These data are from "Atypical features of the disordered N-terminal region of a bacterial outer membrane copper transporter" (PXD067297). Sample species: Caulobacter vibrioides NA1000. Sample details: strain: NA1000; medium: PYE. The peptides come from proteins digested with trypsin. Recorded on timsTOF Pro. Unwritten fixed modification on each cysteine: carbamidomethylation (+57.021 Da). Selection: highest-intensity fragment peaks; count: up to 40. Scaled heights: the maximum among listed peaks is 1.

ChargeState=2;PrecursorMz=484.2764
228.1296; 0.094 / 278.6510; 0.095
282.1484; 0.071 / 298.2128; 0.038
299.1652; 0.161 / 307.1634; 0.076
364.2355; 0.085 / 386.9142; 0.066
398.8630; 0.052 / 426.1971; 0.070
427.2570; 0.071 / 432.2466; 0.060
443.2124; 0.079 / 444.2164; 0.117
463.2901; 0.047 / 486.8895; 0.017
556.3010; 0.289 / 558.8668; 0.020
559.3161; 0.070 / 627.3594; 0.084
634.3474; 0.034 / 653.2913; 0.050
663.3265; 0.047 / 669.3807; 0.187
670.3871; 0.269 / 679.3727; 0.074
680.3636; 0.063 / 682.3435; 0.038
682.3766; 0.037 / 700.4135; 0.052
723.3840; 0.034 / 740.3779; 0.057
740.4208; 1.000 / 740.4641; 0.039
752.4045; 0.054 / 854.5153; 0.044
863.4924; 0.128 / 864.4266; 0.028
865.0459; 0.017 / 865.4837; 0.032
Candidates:
1) NLALLHMR - 99%
Modifications: none
Elemental formula: C42H74N14O10S
Monoisotopic mass: 966.5433 Da
Intensity explained: 55%
Neutral mass: 966.538 Da
Residues the ladder does not order: H6-R8
Fragment assignments:
- y3+, 443.21
- y4+, 556.30
- y4++, 278.65
- y5+, 669.38
- y6+, 740.42
- y7++, 427.26
- b2+, 228.13
- b3+, 299.17
- y3-NH3+, 426.20
- y6-NH3+, 723.38
- b3-NH3+, 282.15
- int(LAL), 298.21